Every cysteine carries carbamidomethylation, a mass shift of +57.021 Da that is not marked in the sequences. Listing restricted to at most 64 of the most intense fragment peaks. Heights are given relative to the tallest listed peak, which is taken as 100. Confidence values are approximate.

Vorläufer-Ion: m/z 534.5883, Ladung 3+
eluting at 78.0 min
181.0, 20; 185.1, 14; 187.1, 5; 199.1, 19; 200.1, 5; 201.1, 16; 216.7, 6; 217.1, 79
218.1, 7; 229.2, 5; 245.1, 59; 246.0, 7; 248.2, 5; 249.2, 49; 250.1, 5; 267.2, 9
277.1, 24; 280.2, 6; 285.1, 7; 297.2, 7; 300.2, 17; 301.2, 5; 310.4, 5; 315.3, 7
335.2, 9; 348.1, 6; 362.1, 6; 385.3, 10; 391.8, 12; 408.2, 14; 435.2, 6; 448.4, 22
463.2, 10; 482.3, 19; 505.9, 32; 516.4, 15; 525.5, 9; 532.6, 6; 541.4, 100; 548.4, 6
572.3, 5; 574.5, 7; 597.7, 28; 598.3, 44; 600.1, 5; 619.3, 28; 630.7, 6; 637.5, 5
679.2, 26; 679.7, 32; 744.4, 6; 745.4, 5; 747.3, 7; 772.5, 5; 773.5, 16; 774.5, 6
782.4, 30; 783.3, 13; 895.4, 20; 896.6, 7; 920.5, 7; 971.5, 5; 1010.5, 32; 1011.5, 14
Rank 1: DEYLADLYHFSTK (confidence 0.99)
Molecular formula: C74H104N16O24
Calculated mass: 1600.7409 Da
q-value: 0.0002
Peak assignments:
| m/z | ion |
|---|---|
| 541.4 | y9++ |
| 217.1 | a2 |
| 245.1 | b2 |
| 598.3 | y10++ |
| 679.7 | y11++ |
| 505.9 | y8++ |
| 1010.5 | y8 |
| 782.4 | y6 |
| 619.3 | y5 |
| 448.4 | y7++ |
| 895.4 | y7 |
| 482.3 | y4 |
| 1011.5 | y8 M+1 |
| 408.2 | b3 |
| 783.3 | y6 M+1 |
| 391.8 | y6++ |
| 335.2 | y3 |
| 896.6 | y7 M+1 |
| 248.2 | y2 |

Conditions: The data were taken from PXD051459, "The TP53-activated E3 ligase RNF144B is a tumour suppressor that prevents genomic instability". Taxon: Mus musculus. Recorded for this sample: material: oncogene-expressing (E1A, HRas G12V) mouse embryonic fibroblasts; genotype: Rnf144b knockdown (shRNA); medium: DMEM with 10% FBS. The protein sample was treated with trypsin for digestion. For these measurements the instrument was Orbitrap Eclipse and fragmentation was done by HCD. Expect fragment mass errors of up to 0.5 m/z.